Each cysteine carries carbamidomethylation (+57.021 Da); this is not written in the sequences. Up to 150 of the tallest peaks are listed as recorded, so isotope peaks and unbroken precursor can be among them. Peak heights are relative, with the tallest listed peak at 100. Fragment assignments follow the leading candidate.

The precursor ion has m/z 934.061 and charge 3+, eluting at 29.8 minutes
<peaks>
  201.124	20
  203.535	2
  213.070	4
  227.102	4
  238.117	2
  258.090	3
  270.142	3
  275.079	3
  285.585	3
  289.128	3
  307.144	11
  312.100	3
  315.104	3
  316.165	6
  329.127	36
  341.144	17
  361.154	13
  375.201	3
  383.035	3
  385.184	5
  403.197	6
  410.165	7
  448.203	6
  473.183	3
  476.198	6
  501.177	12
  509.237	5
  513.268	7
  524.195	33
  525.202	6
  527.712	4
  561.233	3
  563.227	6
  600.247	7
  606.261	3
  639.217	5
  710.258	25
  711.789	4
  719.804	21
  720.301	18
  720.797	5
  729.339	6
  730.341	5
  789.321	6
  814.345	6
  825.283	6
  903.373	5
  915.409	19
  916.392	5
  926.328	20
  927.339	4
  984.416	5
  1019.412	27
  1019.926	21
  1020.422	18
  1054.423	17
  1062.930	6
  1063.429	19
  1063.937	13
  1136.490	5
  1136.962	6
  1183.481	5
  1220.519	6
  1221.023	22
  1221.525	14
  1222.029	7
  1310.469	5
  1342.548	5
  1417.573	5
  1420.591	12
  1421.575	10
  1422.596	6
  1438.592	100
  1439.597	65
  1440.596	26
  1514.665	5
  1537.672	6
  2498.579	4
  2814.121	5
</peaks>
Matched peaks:
1438.592,y13
1439.597,y13 M+1
329.127,internal-CPA
524.195,y4
1019.412,y18^2
1440.596,y13 M+2
710.258,y6
719.804,y13^2
201.124,b2
926.328,y8
720.301,y13^2 M+1
1054.423,y9
341.144,internal-PEN
361.154,b3
1420.591,y13-H2O
501.177,internal-PENC
307.144,y2
1421.575,y13-NH3
513.268,internal-PGTEK
600.247,internal-PENCV
1537.672,y14
1062.930,y19^2
825.283,y7
403.197,internal-PAFS
525.202,y4 M+1
316.165,internal-PAF
1220.519,y22^2
476.198,internal-CPAF
1136.490,y20^2
1183.481,y10
720.797,y13^2 M+2
639.217,y5
927.339,y8 M+1
527.712,y9^2
227.102,internal-PE
258.090,internal-CP
275.079,internal-NC
Assignment: TVCPAFSPENCVPGTEKTDAN[Deamidated]GCCK, high
PTMs: deamidation on N21 | Formula: C113H178N32O43S4 | Share of listed intensity explained: 67% | Neutral mass: 2799.161 Da | Residues the ladder does not order: T1-V2, P4-A5, P8-C11, P13-T15, G22-C23, C24-K25

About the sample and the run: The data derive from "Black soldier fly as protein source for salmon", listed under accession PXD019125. Species of origin: Salmo salar. Conditions of this sample: material: skin mucus; time: 7 weeks of feeding. Peptides were produced with trypsin as the protease. Acquired on Q Exactive with HCD.